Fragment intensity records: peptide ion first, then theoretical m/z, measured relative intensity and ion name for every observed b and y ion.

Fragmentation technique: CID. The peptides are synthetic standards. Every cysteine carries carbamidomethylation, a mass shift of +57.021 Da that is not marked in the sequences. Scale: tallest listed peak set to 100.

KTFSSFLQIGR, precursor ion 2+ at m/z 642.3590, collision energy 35
> 1155.616 ... 100 = y(10)
> 1054.568 ... 88 = y(9)
> 907.500 ... 57 = y(8)
> 820.468 ... 37 = y(7)
> 586.367 ... 32 = y(5)
> 733.436 ... 30 = y(6)
> 473.283 ... 24 = y(4)
> 345.224 ... 12 = y(3)
> 811.435 ... 11 = b(7)
> 1052.578 ... 10 = b(9)
> 939.493 ... 8 = b(8)
> 698.351 ... 8 = b(6)
> 232.140 ... 7 = y(2)
> 551.282 ... 5 = b(5)
> 230.150 ... 5 = b(2)
> 464.250 ... 4 = b(4)
> 1109.599 ... 4 = b(10)
> 578.311 ... 4 = y(10)(2+)
> 377.218 ... 3 = b(3)
> 527.788 ... 2 = y(9)(2+)
> 454.253 ... 1 = y(8)(2+)
> 406.221 ... 1 = b(7)(2+)
> 555.303 ... 1 = b(10)(2+)
> 367.221 ... 1 = y(6)(2+)
> 349.679 ... 1 = b(6)(2+)
> 276.145 ... 1 = b(5)(2+)
> 470.250 ... 1 = b(8)(2+)

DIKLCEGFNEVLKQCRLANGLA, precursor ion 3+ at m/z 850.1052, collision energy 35
> 1096.551 ... 100 = y(19)(2+)
> 1040.009 ... 84 = y(18)(2+)
> 773.900 ... 77 = b(13)(2+)
> 895.473 ... 25 = y(16)(2+)
> 1160.599 ... 23 = y(20)(2+)
> 959.994 ... 18 = y(17)(2+)
> 1002.515 ... 16 = y(9)
> 995.995 ... 14 = b(16)(2+)
> 1088.056 ... 13 = b(18)(2+)
> 1052.537 ... 11 = b(17)(2+)
> 470.297 ... 11 = b(4)
> 874.456 ... 8 = y(8)
> 1130.610 ... 8 = y(10)
> 1173.588 ... 6 = b(20)(2+)
> 1206.546 ... 6 = b(10)
> 793.428 ... 6 = y(14)(2+)
> 816.392 ... 6 = b(7)
> 565.809 ... 6 = y(10)(2+)
> 759.371 ... 5 = b(6)
> 736.406 ... 5 = y(13)(2+)
> 714.426 ... 5 = y(7)
> 837.930 ... 5 = b(14)(2+)
> 1418.698 ... 5 = b(12)
> 603.777 ... 5 = b(10)(2+)
> 671.885 ... 5 = y(12)(2+)
> 1243.694 ... 5 = y(11)
> 1145.078 ... 5 = b(19)(2+)
> 1305.614 ... 4 = b(11)
> 1077.503 ... 4 = b(9)
> 866.962 ... 4 = y(15)(2+)
> 630.328 ... 4 = b(5)
> 653.311 ... 4 = b(11)(2+)
> 622.351 ... 3 = y(11)(2+)
> 963.460 ... 3 = b(8)
> 558.325 ... 3 = y(6)
> 357.213 ... 3 = b(3)
> 709.853 ... 2 = b(12)(2+)
> 917.945 ... 2 = b(15)(2+)
> 501.761 ... 2 = y(9)(2+)
> 445.241 ... 2 = y(5)
> 1342.762 ... 1 = y(12)
> 539.255 ... 1 = b(9)(2+)
> 374.203 ... 1 = y(4)
> 437.732 ... 1 = y(8)(2+)
> 1546.793 ... 1 = b(13)
> 1471.805 ... 1 = y(13)
> 482.234 ... 1 = b(8)(2+)
> 1585.848 ... 1 = y(14)
> 260.160 ... 1 = y(3)
> 380.189 ... 1 = b(6)(2+)

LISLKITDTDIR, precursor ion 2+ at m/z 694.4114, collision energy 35
> 1100.620 ... 100 = b(10)
> 288.203 ... 86 = y(2)
> 833.436 ... 69 = y(7)
> 720.352 ... 42 = y(6)
> 581.327 ... 41 = y(10)(2+)
> 884.545 ... 35 = b(8)
> 504.278 ... 30 = y(4)
> 961.531 ... 27 = y(8)
> 668.471 ... 24 = b(6)
> 1161.647 ... 14 = y(10)
> 619.305 ... 9 = y(5)
> 555.386 ... 8 = b(5)
> 314.207 ... 8 = b(3)
> 769.518 ... 6 = b(7)
> 481.269 ... 6 = y(8)(2+)
> 637.869 ... 5 = y(11)(2+)
> 537.811 ... 5 = y(9)(2+)
> 1074.615 ... 5 = y(9)
> 227.175 ... 4 = b(2)
> 427.292 ... 3 = b(4)
> 1213.704 ... 3 = b(11)
> 403.230 ... 2 = y(3)
> 985.593 ... 2 = b(9)
> 607.356 ... 1 = b(11)(2+)
> 385.263 ... 1 = b(7)(2+)
> 493.300 ... 1 = b(9)(2+)
> 417.222 ... 1 = y(7)(2+)

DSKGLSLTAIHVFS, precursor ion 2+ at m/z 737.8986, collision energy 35
> 562.309 ... 100 = b(11)(2+)
> 611.843 ... 79 = b(12)(2+)
> 685.377 ... 74 = b(13)(2+)
> 680.385 ... 72 = y(13)(2+)
> 701.383 ... 41 = b(7)
> 986.552 ... 39 = b(10)
> 974.531 ... 33 = y(9)
> 602.330 ... 31 = y(5)
> 673.367 ... 29 = y(6)
> 489.246 ... 25 = y(4)
> 1144.636 ... 23 = y(11)
> 774.414 ... 19 = y(7)
> 1123.611 ... 17 = b(11)
> 636.869 ... 16 = y(12)(2+)
> 501.267 ... 16 = b(5)
> 873.468 ... 15 = b(9)
> 802.430 ... 15 = b(8)
> 887.499 ... 14 = y(8)
> 588.299 ... 11 = b(6)
> 1222.679 ... 8 = b(12)
> 1087.615 ... 8 = y(10)
> 544.311 ... 5 = y(10)(2+)
> 253.118 ... 4 = y(2)
> 437.237 ... 3 = b(9)(2+)
> 444.253 ... 3 = y(8)(2+)
> 331.161 ... 3 = b(3)
> 388.183 ... 3 = b(4)
> 1272.731 ... 3 = y(12)
> 352.187 ... 2 = y(3)
> 351.195 ... 2 = b(7)(2+)
> 1359.763 ... 1 = y(13)
> 1369.747 ... 1 = b(13)

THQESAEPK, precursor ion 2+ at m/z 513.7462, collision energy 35
> 496.215 ... 100 = b(4)
> 788.378 ... 21 = y(7)
> 783.327 ... 13 = b(7)
> 244.166 ... 11 = y(2)
> 239.114 ... 11 = b(2)
> 660.320 ... 7 = y(6)
> 463.222 ... 5 = y(8)(2+)
> 440.693 ... 4 = b(8)(2+)
> 444.245 ... 4 = y(4)
> 367.172 ... 4 = b(3)
> 392.167 ... 4 = b(7)(2+)
> 248.611 ... 1 = b(4)(2+)
> 373.208 ... 1 = y(3)
> 330.664 ... 1 = y(6)(2+)
> 147.113 ... 1 = y(1)

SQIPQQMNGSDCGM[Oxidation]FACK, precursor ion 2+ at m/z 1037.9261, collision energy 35
> 873.839 ... 100 = y(15)(2+)
> 930.381 ... 18 = y(16)(2+)
> 889.336 ... 5 = y(7)
> 1262.460 ... 4 = y(11)
> 1746.670 ... 4 = y(15)
> 1148.417 ... 4 = y(10)
> 1393.500 ... 3 = y(12)
> 813.392 ... 3 = b(7)
> 1186.516 ... 2 = b(11)
> 1004.363 ... 2 = y(8)
> 927.435 ... 2 = b(8)
> 729.306 ... 2 = y(6)
> 525.249 ... 2 = y(4)
> 1521.559 ... 1 = y(13)
> 984.457 ... 1 = b(9)
> 682.352 ... 1 = b(6)
> 1091.396 ... 1 = y(9)
> 378.181 ... 1 = y(3)
> 329.182 ... 1 = b(3)
> 672.284 ... 1 = y(5)
> 1550.603 ... 1 = b(14)
> 1071.489 ... 1 = b(10)
> 825.312 ... 1 = y(14)(2+)
> 554.293 ... 1 = b(5)
> 761.283 ... 1 = y(13)(2+)
> 1768.709 ... 1 = b(16)
> 1346.546 ... 1 = b(12)
> 1697.672 ... 1 = b(15)
> 994.410 ... 1 = y(17)(2+)
> 1928.739 ... 1 = b(17)
> 307.143 ... 1 = y(2)
> 1403.568 ... 1 = b(13)
> 697.254 ... 1 = y(12)(2+)
> 574.712 ... 1 = y(10)(2+)
> 546.201 ... 1 = y(9)(2+)
> 426.235 ... 1 = b(4)
> 631.734 ... 1 = y(11)(2+)

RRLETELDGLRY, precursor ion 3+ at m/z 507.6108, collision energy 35
> 656.384 ... 100 = b(5)
> 449.759 ... 60 = b(7)(2+)
> 393.217 ... 49 = b(6)(2+)
> 623.315 ... 35 = y(5)
> 182.081 ... 33 = y(1)
> 736.399 ... 32 = y(6)
> 278.172 ... 22 = b(4)(2+)
> 670.376 ... 21 = b(11)(2+)
> 328.696 ... 19 = b(5)(2+)
> 451.266 ... 19 = y(3)
> 592.325 ... 12 = b(10)(2+)
> 535.783 ... 12 = b(9)(2+)
> 368.703 ... 8 = y(6)(2+)
> 785.426 ... 8 = b(6)
> 426.294 ... 7 = b(3)
> 338.182 ... 6 = y(2)
> 433.224 ... 5 = y(7)(2+)
> 313.210 ... 4 = b(2)
> 226.137 ... 4 = y(3)(2+)
> 157.108 ... 3 = b(2)(2+)
> 966.489 ... 3 = y(8)
> 312.161 ... 3 = y(5)(2+)
> 865.441 ... 2 = y(7)
> 555.336 ... 2 = b(4)
> 508.288 ... 2 = y(4)
> 898.510 ... 1 = b(7)
> 1208.616 ... 1 = y(10)
> 507.272 ... 1 = b(8)(2+)
> 1095.532 ... 1 = y(9)
> 1013.537 ... 1 = b(8)
> 1183.643 ... 1 = b(10)
> 1070.559 ... 1 = b(9)

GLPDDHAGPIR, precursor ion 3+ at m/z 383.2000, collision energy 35
> 489.244 ... 100 = y(9)(2+)
> 171.113 ... 9 = b(2)
> 440.717 ... 1 = y(8)(2+)
> 513.314 ... 1 = y(5)
> 442.277 ... 1 = y(4)
> 175.119 ... 1 = y(1)
> 318.143 ... 1 = b(6)(2+)
> 268.166 ... 1 = b(3)
> 765.400 ... 1 = y(7)
> 257.161 ... 1 = y(5)(2+)
> 193.132 ... 1 = y(3)(2+)
> 635.278 ... 1 = b(6)
> 880.427 ... 1 = y(8)
> 353.661 ... 1 = b(7)(2+)
> 288.203 ... 1 = y(2)
> 650.373 ... 1 = y(6)
> 487.241 ... 1 = b(10)(2+)

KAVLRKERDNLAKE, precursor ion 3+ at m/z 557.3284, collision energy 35
> 761.962 ... 100 = b(13)(2+)
> 771.442 ... 52 = y(13)(2+)
> 697.915 ... 52 = b(12)(2+)
> 689.346 ... 30 = y(6)
> 735.923 ... 17 = y(12)(2+)
> 662.396 ... 11 = b(11)(2+)
> 548.833 ... 7 = b(9)(2+)
> 551.796 ... 5 = y(9)(2+)
> 276.155 ... 5 = y(2)
> 460.277 ... 5 = y(4)
> 574.320 ... 5 = y(5)
> 686.389 ... 3 = y(11)(2+)
> 605.854 ... 3 = b(10)(2+)
> 491.319 ... 2 = b(8)(2+)
> 423.227 ... 2 = y(7)(2+)
> 825.531 ... 2 = b(7)
> 347.193 ... 1 = y(3)
> 200.139 ... 1 = b(2)
> 299.208 ... 1 = b(3)
> 487.749 ... 1 = y(8)(2+)
> 696.488 ... 1 = b(6)
> 568.393 ... 1 = b(5)
> 629.847 ... 1 = y(10)(2+)
> 348.748 ... 1 = b(6)(2+)
> 845.448 ... 1 = y(7)
> 974.490 ... 1 = y(8)
> 413.269 ... 1 = b(7)(2+)
> 412.292 ... 1 = b(4)
> 1096.659 ... 1 = b(9)
> 1102.585 ... 1 = y(9)
> 981.632 ... 1 = b(8)
> 1210.702 ... 1 = b(10)
> 174.100 ... 1 = y(3)(2+)